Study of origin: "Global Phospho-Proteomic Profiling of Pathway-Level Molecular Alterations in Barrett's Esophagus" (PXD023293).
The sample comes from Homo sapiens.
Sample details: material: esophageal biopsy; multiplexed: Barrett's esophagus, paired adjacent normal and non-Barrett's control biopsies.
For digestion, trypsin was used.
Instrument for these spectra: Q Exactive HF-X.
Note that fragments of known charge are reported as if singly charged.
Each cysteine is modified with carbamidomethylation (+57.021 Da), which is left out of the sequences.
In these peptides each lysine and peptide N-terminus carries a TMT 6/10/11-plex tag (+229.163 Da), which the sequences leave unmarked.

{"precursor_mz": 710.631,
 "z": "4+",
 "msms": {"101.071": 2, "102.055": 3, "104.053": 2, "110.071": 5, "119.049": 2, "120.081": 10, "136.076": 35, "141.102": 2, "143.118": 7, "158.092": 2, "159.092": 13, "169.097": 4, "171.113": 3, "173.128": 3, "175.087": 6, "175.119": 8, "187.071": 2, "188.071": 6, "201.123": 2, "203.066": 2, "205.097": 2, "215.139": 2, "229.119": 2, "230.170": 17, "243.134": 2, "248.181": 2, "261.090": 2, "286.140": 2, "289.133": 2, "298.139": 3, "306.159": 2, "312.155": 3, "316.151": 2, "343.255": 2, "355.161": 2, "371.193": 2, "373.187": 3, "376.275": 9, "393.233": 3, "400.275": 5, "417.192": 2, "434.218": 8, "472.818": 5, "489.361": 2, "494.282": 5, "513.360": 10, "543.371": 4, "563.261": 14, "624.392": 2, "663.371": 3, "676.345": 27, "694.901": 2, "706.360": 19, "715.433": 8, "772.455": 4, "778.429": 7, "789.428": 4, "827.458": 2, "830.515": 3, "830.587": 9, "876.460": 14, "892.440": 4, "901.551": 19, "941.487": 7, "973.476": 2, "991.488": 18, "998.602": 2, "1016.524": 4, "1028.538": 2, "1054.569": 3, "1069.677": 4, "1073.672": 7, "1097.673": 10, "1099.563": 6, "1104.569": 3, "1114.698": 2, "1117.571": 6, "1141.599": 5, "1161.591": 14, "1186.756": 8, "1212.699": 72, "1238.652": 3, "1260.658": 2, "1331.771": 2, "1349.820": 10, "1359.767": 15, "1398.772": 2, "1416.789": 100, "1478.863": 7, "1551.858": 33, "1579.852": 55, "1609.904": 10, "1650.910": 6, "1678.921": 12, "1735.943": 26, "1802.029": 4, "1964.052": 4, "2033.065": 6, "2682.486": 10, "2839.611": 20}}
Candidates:
- NEKAPVDFGYVGIDSILEQMR (prob. 99%)
Monoisotopic mass: 2838.4992 Da; Protein match: Septin-9 (SEPTIN9, Q9UHD8); Protein positions: 269-289; Taxon: Homo sapiens; Residues the ladder does not order: N1-K3
Fragment matches: 175.119 y1 +R; 306.159 y2 +M; 434.218 y3 +Q; 563.261 y4 +E; 676.345 y5 +L; 789.428 y6 +I; 876.460 y7 +S; 991.488 y8 +D; 1104.569 y9 +I; 1161.591 y10 +G; 1260.658 y11 +V; 830.515 b3 +NEK; 901.551 b4 +A; 998.602 b5 +P; 1097.673 b6 +V; 1212.699 b7 +D; 1359.767 b8 +F; 1416.789 b9 +G; 1579.852 b10 +Y; 1678.921 b11 +V; 1735.943 b12 +G; 1964.052 b14 +ID; 158.092 y1-17; 289.133 y2-17; 417.192 y3-17; 973.476 y8-18; 1398.772 b9-18; 2033.065 b15-18; 1069.677 a6; 1331.771 a8; 1551.858 a10; 141.102 int(AP-28); 143.118 int(GI-28); 169.097 int(AP); 171.113 int(GI); 173.128 int(SI-28); 201.123 int(SI); 203.066 int(DS); 205.097 int(FG); 215.139 int(LE-28); 229.119 int(ID); 243.134 int(LE); 286.140 int(GID); 298.139 int(IDS-18); 312.155 int(PVD); 316.151 int(IDS); 371.193 int(LEQ); 101.071 immonium Q; 102.055 immonium E; 104.053 immonium M; 120.081 immonium F; 136.076 immonium Y; 230.170 whole tag